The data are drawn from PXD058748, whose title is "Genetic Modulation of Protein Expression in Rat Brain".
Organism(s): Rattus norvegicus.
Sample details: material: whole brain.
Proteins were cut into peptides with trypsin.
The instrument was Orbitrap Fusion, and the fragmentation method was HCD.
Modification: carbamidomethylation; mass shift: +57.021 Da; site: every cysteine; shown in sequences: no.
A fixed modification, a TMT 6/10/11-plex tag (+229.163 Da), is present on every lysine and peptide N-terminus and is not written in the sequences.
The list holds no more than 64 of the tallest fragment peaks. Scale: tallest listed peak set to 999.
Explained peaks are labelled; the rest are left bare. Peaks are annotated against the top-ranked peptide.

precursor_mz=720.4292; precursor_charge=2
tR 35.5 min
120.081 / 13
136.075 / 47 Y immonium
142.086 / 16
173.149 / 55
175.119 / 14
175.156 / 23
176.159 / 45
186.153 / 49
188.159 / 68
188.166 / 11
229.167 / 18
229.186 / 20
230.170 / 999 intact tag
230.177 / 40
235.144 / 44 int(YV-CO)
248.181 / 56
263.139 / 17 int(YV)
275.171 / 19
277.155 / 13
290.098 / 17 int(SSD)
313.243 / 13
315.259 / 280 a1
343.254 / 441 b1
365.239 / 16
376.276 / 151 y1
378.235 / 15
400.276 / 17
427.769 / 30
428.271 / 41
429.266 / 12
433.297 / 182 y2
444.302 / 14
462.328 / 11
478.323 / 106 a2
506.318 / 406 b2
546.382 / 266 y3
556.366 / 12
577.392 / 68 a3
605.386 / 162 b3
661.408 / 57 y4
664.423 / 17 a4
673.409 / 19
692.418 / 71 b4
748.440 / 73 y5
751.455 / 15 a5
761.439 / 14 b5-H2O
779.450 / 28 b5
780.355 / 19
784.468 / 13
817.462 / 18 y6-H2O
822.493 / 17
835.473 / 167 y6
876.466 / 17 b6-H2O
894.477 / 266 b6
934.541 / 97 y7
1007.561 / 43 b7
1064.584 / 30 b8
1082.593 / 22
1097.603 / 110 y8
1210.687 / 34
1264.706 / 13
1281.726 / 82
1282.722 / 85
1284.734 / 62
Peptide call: LYVSSDLGK (confidence 0.99)
Mods: only the fixed ones
Chemical formula: C60[13C]8H112N12[15N]2O19
Monoisotopic mass: 1438.8437 Da
Precursor mass error: +0.1 ppm
Share of listed intensity explained: 81%
Taxon: Rattus norvegicus
Order not fixed by the main ion series: none